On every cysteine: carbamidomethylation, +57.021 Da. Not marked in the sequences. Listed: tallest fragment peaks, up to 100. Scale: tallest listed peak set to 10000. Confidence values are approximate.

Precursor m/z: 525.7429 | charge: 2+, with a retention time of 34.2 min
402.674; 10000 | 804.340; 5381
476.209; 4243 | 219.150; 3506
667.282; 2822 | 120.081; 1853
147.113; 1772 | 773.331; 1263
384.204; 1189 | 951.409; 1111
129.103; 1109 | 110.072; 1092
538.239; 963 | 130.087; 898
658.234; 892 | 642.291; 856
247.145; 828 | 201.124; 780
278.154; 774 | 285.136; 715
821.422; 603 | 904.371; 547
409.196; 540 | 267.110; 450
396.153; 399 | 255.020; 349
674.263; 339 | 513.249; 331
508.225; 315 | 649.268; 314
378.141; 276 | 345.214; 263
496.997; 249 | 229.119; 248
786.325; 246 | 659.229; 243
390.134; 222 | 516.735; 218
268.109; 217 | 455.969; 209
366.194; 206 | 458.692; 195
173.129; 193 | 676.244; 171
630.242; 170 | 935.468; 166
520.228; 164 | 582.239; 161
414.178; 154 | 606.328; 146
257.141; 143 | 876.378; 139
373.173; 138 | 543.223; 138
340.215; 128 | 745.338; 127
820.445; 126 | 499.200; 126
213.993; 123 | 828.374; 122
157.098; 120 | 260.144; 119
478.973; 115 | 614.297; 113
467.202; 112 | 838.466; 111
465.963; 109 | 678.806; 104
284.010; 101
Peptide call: VFHEEMMK (0.99)
PTMs: none
Formula: C46H71N11O13S2
Theoretical neutral mass: 1049.4674 Da
Protein: Tubby-related protein 3 (TULP3, O75386)
Protein positions: 15-22
Organism: Homo sapiens
Measured neutral mass: 1049.471 Da
Peak identities:
immonium H	110.072
immonium F	120.081
y(1)-H2O	129.103
y(1)-NH3	130.087
y(1)	147.113
a(2)	219.150
b(2)	247.145
internal FH-CO	257.141
y(2)-H2O	260.144
internal HE	267.110
y(2)	278.154
internal FH	285.136
b(3)-H2O	366.194
internal HEE-H2O	378.141
b(3)	384.204
internal EEM	390.134
internal HEE	396.153
y(6)++	402.674
y(3)	409.196
internal FHE	414.178
y(7)-H2O++	467.202
y(7)++	476.209
b(4)	513.249
p-H2O++	516.735
y(4)-H2O	520.228
y(4)	538.239
internal FHEE	543.223
a(5)	614.297
b(5)	642.291
y(5)-H2O	649.268
y(5)	667.282
a(6)	745.338
b(6)	773.331
y(6)-H2O	786.325
y(6)	804.340
a(7)	876.378
b(7)	904.371
y(7)	951.409

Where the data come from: Biological source: Homo sapiens. Fragmentation mode: HCD.